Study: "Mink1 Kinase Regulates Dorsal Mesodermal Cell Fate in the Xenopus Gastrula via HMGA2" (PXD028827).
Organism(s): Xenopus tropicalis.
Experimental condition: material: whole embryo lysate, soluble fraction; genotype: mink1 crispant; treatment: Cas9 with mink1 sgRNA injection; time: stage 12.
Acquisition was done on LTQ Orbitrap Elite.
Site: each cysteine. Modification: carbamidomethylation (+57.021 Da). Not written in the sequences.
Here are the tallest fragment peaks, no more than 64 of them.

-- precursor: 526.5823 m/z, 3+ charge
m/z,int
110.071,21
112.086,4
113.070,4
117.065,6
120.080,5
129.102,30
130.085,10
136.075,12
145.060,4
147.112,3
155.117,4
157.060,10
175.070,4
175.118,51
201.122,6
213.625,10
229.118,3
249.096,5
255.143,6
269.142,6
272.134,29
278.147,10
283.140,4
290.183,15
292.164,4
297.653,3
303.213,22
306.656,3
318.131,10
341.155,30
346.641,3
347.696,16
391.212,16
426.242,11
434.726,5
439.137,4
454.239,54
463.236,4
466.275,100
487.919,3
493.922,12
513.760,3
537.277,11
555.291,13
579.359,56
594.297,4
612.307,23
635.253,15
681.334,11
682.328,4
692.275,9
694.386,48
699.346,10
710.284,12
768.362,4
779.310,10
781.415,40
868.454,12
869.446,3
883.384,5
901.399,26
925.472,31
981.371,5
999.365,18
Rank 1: RDS[Phospho]LTGSSDIYKR (prob. 99%)
Formula: C62H105N20O26P
Theoretical neutral mass: 1576.7247 Da
Error: +0.3 ppm
Share of listed intensity explained: 83%
Backbone bonds with an ion: 11 of 12
Order not shown by the fragments: R1-D2
Matched peaks: {"112.086": "immonium R-NH3", "117.065": "GS-CO internal", "136.075": "immonium Y", "145.060": "GS internal", "157.060": "SS-H2O internal", "175.070": "SS internal", "175.118": "y1", "201.122": "DI-CO internal", "229.118": "DI internal", "272.134": "b2", "278.147": "b5-H3PO4 2+", "290.183": "y4 2+", "292.164": "YK internal", "303.213": "y2", "306.656": "b6-H3PO4 2+", "318.131": "b5-H2O 2+", "341.155": "b3-H3PO4", "346.641": "b6-H2O 2+", "347.696": "y5 2+", "391.212": "y6 2+", "434.726": "y7 2+", "439.137": "b3", "454.239": "b4-H3PO4", "463.236": "y8 2+", "466.275": "y3", "493.922": "parent-H3PO4 3+", "513.760": "y9 2+", "555.291": "b5-H3PO4", "579.359": "y4", "612.307": "b6-H3PO4", "635.253": "b5-H2O", "692.275": "b6-H2O", "694.386": "y5", "699.346": "b7-H3PO4", "710.284": "b6", "779.310": "b7-H2O", "781.415": "y6", "868.454": "y7", "869.446": "y7 isotope", "901.399": "b9-H3PO4", "925.472": "y8", "981.371": "b9-H2O", "999.365": "b9"}